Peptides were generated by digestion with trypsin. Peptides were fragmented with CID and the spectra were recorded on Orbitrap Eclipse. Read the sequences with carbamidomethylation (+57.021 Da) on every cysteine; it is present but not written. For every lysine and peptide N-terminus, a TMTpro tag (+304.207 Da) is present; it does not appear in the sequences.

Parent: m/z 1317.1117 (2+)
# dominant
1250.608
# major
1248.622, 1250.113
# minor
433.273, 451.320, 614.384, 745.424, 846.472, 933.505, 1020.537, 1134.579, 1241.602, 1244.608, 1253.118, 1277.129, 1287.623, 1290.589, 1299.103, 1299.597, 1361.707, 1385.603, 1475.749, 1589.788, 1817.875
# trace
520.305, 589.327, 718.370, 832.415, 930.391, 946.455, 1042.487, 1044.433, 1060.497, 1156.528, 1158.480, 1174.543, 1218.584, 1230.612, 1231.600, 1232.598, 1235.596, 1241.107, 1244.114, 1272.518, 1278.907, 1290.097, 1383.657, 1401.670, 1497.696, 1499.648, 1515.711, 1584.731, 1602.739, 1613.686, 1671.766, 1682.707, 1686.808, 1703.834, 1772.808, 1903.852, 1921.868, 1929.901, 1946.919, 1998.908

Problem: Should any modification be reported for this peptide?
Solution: Yes, report phosphorylation on S3.

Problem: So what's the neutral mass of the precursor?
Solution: 2632.209 Da, obtained as 2 × (m/z − 1.00728).

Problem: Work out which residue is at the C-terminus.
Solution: K (lysine).

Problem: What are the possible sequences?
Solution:
1. QSS(ph)ENNNNINNSSTMYK, 0.95

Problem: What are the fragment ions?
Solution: 451.32 (y1 +K), 614.38 (y2 +Y), 745.42 (y3 +M), 846.47 (y4 +T), 933.51 (y5 +S), 1020.54 (y6 +S), 1134.58 (y7 +N), 1248.62 (y8 +N), 1361.71 (y9 +I), 1475.75 (y10 +N), 1589.79 (y11 +N), 1703.83 (y12 +N), 1817.88 (y13 +N), 1946.92 (y14 +E), 433.27 (b1 +Q), 520.31 (b2 +S), 930.39 (b5 +S(ph)EN), 1044.43 (b6 +N), 1158.48 (b7 +N), 1272.52 (b8 +N), 1385.60 (b9 +I), 1499.65 (b10 +N), 1613.69 (b11 +N), 1230.61 (y8-H2O), 1231.60 (y8-NH3), 1686.81 (y12-NH3), 1929.90 (y14-NH3), 589.33 (b3-H3PO4), 718.37 (b4-H3PO4), 832.42 (b5-H3PO4), 946.46 (b6-H3PO4), 1060.50 (b7-H3PO4), 1174.54 (b8-H3PO4), 1287.62 (b9-H3PO4), 1401.67 (b10-H3PO4), 1515.71 (b11-H3PO4), 1602.74 (b12-H3PO4), 1682.71 (b12-H2O), 1921.87 (b15-H3PO4), 1232.60 (y8-NH3 isotope)